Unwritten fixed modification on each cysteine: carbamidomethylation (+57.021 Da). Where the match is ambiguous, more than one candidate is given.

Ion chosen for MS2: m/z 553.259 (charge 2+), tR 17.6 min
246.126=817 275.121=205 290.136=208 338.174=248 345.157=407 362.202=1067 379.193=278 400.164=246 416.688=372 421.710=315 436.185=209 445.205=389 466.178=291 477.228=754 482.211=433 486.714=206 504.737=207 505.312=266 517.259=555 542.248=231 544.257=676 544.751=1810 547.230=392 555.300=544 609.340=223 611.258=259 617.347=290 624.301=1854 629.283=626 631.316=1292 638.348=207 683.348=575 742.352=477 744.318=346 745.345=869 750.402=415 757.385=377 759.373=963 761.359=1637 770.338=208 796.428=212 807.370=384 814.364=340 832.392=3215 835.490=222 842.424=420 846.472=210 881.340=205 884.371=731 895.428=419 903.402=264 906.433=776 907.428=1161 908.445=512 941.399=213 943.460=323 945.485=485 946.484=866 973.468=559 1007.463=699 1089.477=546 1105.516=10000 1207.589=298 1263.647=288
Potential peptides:
1. CLAHFDASGK - confident, 99%
Matched intensity: 33%
Stretches of unproven order: A7-K10
Fragment matches:
246.13,a2+
345.16,b3+
362.20,y4+
477.23,y5+
482.21,b4+
544.26,prec-H2O++
544.75,prec-NH3++
624.30,y6+
629.28,b5+
744.32,b6+
761.36,y7+
832.39,y8+
884.37,b8-H2O+
941.40,b9-H2O+
945.49,y9+

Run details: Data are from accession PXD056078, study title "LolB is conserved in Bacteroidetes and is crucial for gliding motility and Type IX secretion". Material from Flavobacterium johnsoniae was analysed. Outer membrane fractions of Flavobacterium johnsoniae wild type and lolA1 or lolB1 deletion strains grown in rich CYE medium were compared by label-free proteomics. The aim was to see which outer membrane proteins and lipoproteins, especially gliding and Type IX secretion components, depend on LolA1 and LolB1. The digesting enzyme was trypsin. Instrument for these spectra: timsTOF Pro.